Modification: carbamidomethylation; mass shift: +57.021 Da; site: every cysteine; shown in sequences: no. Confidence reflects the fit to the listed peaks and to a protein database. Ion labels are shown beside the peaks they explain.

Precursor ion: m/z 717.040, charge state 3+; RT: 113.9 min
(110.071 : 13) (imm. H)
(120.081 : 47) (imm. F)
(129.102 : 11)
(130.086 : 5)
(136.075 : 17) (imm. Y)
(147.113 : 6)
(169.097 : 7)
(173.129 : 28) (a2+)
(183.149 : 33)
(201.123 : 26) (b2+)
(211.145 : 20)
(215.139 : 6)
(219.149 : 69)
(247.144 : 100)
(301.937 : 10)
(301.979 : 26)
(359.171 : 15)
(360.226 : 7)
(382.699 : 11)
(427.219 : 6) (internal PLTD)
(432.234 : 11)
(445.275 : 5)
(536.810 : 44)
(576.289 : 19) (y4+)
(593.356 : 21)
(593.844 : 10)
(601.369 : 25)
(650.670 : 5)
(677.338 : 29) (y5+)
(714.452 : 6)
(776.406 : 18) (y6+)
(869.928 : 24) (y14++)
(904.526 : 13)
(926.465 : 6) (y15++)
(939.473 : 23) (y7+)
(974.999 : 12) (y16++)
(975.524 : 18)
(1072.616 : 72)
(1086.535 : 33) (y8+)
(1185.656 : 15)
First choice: LSPLTDVTHVFYVTWTNR, 90%
Formula: C100H149N25O28
Theoretical neutral mass: 2148.1004 Da
Intensity explained: 35%
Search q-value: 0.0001
Measured neutral mass: 2148.098 Da

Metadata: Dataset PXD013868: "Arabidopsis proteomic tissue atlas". Sampled organism(s): Arabidopsis thaliana. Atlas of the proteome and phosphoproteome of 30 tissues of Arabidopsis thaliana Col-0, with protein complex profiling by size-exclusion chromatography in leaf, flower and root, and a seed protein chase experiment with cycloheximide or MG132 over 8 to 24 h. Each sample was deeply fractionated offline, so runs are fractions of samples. Sample details: strain: Columbia-0; genotype: wild type. Digestion: trypsin. Note that the data were acquired on Q Exactive HF with HCD fragmentation.